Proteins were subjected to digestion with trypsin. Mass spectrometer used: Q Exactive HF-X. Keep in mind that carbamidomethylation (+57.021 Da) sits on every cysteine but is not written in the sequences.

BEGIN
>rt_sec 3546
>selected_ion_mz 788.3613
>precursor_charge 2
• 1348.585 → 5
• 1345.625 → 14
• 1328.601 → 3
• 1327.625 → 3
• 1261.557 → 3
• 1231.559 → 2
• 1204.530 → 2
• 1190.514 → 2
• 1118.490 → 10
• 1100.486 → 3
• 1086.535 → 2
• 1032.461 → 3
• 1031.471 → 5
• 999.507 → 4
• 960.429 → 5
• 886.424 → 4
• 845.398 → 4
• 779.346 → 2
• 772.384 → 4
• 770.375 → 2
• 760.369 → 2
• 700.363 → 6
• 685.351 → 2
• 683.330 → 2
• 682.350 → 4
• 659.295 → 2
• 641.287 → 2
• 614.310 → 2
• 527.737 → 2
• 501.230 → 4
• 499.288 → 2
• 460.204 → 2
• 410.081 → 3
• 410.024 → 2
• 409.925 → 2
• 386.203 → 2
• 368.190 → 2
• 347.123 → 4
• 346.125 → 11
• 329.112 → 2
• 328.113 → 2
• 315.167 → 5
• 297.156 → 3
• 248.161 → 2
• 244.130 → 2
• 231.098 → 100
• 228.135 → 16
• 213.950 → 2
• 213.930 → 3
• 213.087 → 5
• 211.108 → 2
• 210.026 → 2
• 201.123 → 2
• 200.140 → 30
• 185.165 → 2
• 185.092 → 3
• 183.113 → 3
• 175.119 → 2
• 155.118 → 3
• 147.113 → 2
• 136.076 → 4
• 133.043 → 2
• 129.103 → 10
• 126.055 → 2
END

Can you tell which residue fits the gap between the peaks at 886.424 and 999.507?
A gap of 113.083 fits leucine or isoleucine (L/I), residue mass 113.084.

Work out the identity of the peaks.
internal-LS-18	183.113
a(2)	200.140
internal-LS	201.123
b(2)-17	211.108
y(2)-18	213.087
b(2)	228.135
y(2)	231.098
internal-DK	244.130
b(3)-18	297.156
b(3)	315.167
y(3)-18	328.113
y(3)	346.125
internal-SGSD	347.123
b(4)-18	368.190
b(4)	386.203
b(5)	501.230
b(7)-18	682.350
b(7)-17	683.330
b(7)	700.363
b(9)	886.424
b(10)	999.507
b(11)	1086.535
y(12)	1190.514
y(13)	1261.557
b(14)-17	1328.601
b(14)	1345.625
y(14)	1348.585

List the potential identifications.
NLSADKAGELSGSDPD
Probability correct: 0.99

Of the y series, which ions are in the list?
y2, y3, y12, y13 and y14.

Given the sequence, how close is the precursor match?
The error is +1.3 ppm, given a calculated m/z of 788.3603.

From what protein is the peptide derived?
Catalase (cat, A0A0M7B663), residues 31 to 46; the same sequence is also encoded elsewhere (other genes: 3).